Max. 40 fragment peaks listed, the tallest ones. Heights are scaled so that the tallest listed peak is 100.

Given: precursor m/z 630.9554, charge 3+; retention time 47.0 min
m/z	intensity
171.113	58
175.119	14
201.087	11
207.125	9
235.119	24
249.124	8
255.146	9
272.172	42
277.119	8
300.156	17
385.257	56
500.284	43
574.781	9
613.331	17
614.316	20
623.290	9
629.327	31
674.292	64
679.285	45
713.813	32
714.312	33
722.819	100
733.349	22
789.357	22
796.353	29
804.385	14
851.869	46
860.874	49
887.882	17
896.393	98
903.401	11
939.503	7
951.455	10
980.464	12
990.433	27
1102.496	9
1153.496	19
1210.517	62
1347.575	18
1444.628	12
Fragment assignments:
* 171.113 = b2
* 175.119 = y1
* 201.087 = int AE
* 207.125 = int PH-CO
* 235.119 = int PH
* 249.124 = int EF-CO
* 255.146 = y2-NH3
* 272.172 = y2
* 277.119 = int EF
* 300.156 = b3
* 385.257 = y3
* 500.284 = y4
* 629.327 = y5
* 674.292 = y11^2
* 713.813 = y12-H2O^2
* 714.312 = y12-NH3^2
* 722.819 = y12^2
* 789.357 = y6
* 796.353 = y13^2
* 851.869 = y14-H2O^2
* 860.874 = y14^2
* 887.882 = y15-NH3^2
* 896.393 = y15^2
* 903.401 = y7
* 990.433 = y8
* 1102.496 = b10
* 1153.496 = y9
* 1210.517 = y10
* 1347.575 = y11
* 1444.628 = y12
Proposed sequence: VAEFPHGYSNC(cam)EDIPR
ID confidence: confident, 99%
Not ruled out: none
Modifications: carbamidomethylation on C11; Formula: C82H119N23O27S; Monoisotopic mass: 1889.8366 Da; Share of listed intensity explained: 86%; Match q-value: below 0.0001; Species: Cricetulus griseus; Measured neutral mass: 1889.844 Da; Residues the ladder does not order: none

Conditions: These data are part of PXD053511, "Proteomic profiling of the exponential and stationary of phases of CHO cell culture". Organism: Cricetulus griseus. Experimental condition: strain: CHO-K1GS (non-antibody producing); material: cell pellet; medium: CD FortiCHO with 4 mM L-glutamine; treatment: cycloheximide before harvest; dose: 100 µg/ml for 5 min; time: 96 h (exponential phase). The sample was digested using trypsin. Acquisition details: instrument Orbitrap Eclipse, fragmentation HCD.